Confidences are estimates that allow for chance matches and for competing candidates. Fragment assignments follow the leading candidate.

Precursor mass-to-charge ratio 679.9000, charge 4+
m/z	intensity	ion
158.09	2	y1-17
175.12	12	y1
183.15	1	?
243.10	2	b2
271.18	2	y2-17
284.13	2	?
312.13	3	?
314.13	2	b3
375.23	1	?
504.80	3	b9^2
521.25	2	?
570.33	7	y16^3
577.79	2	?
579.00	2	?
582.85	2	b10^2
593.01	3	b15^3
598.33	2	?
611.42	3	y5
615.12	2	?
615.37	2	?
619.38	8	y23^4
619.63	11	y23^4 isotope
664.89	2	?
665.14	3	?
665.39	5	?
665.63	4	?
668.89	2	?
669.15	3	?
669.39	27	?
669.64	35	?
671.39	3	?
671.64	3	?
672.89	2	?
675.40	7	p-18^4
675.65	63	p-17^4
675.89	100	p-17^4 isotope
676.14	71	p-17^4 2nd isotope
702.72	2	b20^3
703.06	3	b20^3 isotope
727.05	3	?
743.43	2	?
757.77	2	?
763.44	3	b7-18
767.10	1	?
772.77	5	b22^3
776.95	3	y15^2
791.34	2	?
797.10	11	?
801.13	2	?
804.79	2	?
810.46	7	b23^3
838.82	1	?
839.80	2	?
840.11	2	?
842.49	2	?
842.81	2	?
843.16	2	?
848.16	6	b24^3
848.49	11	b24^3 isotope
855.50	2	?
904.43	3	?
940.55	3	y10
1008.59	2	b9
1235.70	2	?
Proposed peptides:
  [+42.0106]-AEAVLRVARRQLSQRGGSGAPILLR [0.90]
PTMs: acetylation on the N-terminus | Molecular formula: C116H206N42O33 | Calculated monoisotopic mass: 2715.5732 Da | Share of listed intensity explained: 70% | Protein's organism: Homo sapiens | Precursor neutral mass: 2715.571 Da

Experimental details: Organism of origin: Homo sapiens. The peptides come from proteins digested with trypsin. The method of fragmentation was HCD.